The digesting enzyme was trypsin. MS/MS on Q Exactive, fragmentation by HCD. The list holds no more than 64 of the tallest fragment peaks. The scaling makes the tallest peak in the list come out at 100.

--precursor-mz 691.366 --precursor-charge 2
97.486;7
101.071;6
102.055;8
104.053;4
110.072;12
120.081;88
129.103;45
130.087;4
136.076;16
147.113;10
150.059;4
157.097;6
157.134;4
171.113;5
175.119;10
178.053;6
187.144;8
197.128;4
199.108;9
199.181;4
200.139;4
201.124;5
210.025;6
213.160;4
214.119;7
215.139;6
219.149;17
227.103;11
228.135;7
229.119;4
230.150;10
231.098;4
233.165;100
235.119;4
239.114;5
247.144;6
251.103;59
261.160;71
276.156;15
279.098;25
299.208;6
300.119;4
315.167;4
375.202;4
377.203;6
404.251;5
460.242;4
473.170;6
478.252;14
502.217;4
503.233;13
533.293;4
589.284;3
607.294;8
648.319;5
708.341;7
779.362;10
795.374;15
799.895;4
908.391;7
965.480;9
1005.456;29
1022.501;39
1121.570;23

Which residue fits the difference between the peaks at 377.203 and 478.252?
gap=101.049; residue=threonine (T); residue mass=101.048

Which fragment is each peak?
y2 +KE (276.156) | y3 +T (377.203) | y4 +T (478.252) | y5 +E (607.294) | y6 +T (708.341) | y7 +S (795.374) | y9 +GL (965.480) | y10 +G (1022.501) | y11 +V (1121.570) | b2 +IF (261.160) | y4-H2O (460.242) | y5-H2O (589.284) | a2 (233.165) | internal VG-CO (129.103) | internal VG (157.097) | internal GL (171.113) | internal LS (201.124) | internal VGG (214.119) | internal FV-CO (219.149) | internal GGL (228.135) | internal TK (230.150) | internal TE (231.098) | internal FV (247.144) | internal GGLS (315.167) | imm(E) (102.055) | imm(F) (120.081)

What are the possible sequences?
{"IFVGGLSTETTKE": 0.99}

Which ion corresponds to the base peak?
The peak at m/z 233.165 belongs to a2, i.e. the first 2 residues (IF), charge 1+, minus CO.